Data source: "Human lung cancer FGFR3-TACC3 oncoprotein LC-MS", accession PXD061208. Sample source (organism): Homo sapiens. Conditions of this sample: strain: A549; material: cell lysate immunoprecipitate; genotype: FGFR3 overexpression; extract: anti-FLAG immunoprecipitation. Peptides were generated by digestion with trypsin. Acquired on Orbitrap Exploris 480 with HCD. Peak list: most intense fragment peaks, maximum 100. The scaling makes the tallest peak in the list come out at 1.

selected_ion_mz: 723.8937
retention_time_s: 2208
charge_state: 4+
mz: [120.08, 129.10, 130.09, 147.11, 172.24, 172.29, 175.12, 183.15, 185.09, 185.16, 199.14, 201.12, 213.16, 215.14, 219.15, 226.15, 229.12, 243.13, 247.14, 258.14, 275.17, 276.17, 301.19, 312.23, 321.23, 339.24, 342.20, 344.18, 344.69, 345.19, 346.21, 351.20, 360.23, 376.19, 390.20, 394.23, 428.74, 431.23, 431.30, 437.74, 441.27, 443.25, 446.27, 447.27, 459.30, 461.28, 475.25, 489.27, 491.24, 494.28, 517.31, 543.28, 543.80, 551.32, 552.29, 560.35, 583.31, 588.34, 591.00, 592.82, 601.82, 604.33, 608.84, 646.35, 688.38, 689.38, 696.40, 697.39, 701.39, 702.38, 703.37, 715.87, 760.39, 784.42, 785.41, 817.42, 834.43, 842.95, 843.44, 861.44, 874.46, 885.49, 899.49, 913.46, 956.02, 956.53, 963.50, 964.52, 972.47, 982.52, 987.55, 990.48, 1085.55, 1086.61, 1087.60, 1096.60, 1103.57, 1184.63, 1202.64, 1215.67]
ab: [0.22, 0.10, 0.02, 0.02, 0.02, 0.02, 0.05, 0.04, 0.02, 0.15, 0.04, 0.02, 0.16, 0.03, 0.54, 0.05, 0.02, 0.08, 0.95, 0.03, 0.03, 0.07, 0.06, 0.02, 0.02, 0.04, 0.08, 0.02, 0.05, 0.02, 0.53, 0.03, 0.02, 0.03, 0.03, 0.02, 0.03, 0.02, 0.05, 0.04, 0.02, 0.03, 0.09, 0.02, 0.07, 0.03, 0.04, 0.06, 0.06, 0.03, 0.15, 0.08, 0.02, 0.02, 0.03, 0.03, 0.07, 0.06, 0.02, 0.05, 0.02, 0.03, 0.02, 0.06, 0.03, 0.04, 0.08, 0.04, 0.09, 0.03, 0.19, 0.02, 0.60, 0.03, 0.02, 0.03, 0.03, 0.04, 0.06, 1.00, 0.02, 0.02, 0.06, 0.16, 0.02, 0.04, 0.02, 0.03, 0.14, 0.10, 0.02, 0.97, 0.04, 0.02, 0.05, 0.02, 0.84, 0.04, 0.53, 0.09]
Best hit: KPLPDHVSIVEPKDEILPTT[-18.0106]PISEQK (unlikely) / KPLPDHVSIVEPKDEILPT[-18.0106]TPISEQK (unlikely)
Neutral mass: 2891.546 Da
Fragment matches, taking the likeliest candidate: 147.11 y1 | 275.17 y2 | 491.24 y4 | 604.33 y5 | 701.39 y6 | 351.20 y6++ | 784.42 y7 | 982.52 y9 | 226.15 b2 | 339.24 b3 | 551.32 b5 | 276.17 b5++ | 688.38 b6 | 344.69 b6++ | 394.23 b7++ | 874.46 b8 | 437.74 b8++ | 987.55 b9 | 494.28 b9++ | 1086.61 b10 | 1215.67 b11 | 842.95 b15++ | 899.49 b16++ | 956.02 b17++ | 1096.60 b20++ | 129.10 y1-H2O | 130.09 y1-NH3 | 258.14 y2-NH3 | 964.52 y9-H2O | 321.23 b3-H2O | 428.74 b8-H2O++ | 834.43 b15-NH3++ | 1087.60 b20-H2O++ | 956.53 b17++ 13C